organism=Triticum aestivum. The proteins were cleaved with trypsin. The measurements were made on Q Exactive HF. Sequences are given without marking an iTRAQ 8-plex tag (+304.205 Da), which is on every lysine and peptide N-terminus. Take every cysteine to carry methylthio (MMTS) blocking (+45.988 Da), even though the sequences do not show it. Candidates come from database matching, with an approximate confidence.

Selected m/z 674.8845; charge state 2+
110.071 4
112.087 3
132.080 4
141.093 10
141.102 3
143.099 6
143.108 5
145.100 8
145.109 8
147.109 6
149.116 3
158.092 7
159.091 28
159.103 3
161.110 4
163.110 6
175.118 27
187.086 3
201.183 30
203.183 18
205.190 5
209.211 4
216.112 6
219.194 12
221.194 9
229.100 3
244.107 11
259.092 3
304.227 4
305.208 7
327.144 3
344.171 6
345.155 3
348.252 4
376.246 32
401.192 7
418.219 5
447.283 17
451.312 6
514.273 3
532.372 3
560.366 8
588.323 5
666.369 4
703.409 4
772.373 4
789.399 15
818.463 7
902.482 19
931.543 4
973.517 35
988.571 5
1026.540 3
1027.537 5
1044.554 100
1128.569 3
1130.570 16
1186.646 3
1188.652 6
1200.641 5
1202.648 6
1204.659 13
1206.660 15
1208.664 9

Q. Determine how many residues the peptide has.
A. Peptide length = 10 residues.

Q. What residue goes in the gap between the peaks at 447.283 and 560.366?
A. The residue mass of leucine or isoleucine (L/I) is 113.084, which matches the gap of 113.083.

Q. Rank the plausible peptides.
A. AALNSGIGWR 0.99

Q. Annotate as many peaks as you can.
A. {"112.087": "imm. R-NH3", "158.092": "y1-NH3", "159.091": "imm. W", "175.118": "y1", "344.171": "y2-NH3", "348.252": "a1", "376.246": "b1", "401.192": "y3-NH3", "418.219": "y3", "447.283": "b2", "514.273": "y4-NH3", "532.372": "a3", "560.366": "b3", "588.323": "y5", "666.369": "precursor-NH3++", "772.373": "y7-NH3", "789.399": "y7", "818.463": "b6", "902.482": "y8", "931.543": "b7", "973.517": "y9", "988.571": "b8"}

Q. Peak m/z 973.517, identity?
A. m/z 973.517 is assigned as y9, that is, the last 9 residues (ALNSGIGWR), charge 1+.

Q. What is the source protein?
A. Leucine aminopeptidase (A0A3B6LWC4), residues 351 to 360 (other genes whose proteins hold it: 3).